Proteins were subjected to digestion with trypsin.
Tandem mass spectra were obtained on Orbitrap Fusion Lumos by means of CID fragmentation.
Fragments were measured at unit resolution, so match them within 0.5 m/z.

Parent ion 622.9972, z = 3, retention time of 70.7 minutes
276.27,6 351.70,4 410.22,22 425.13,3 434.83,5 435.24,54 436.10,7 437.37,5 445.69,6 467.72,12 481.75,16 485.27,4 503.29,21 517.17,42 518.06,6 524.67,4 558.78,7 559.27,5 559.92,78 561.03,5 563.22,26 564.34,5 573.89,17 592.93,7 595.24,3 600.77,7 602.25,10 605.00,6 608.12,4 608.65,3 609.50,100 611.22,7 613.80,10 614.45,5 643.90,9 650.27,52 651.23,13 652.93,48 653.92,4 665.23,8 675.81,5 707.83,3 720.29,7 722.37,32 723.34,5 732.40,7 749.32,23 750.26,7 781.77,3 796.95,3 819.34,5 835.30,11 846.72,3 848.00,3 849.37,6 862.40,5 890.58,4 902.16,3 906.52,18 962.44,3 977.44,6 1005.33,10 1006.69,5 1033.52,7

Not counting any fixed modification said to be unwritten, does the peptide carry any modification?
Yes, the peptide has a TMT 6/10/11-plex tag on the N-terminus.

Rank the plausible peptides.
[TMT6plex]-STSTNVADLVSQPYR (confidence 99%)

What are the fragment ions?
b6(2+) (410.22), y3 (435.24), y3 isotope (436.10), b7(2+) (445.69), b8(2+) (503.29), y9(2+) (524.67), b9(2+) (559.92), y4 (563.22), y4 isotope (564.34), b10(2+) (609.50), b11-18(2+) (643.90), y5 (650.27), y5 isotope (651.23), b11(2+) (652.93), b5 (720.29), y6 (749.32), y6 isotope (750.26), b6 (819.34), y7 (862.40), y8 (977.44), b8 (1005.33)

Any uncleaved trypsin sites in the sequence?
Count: 0.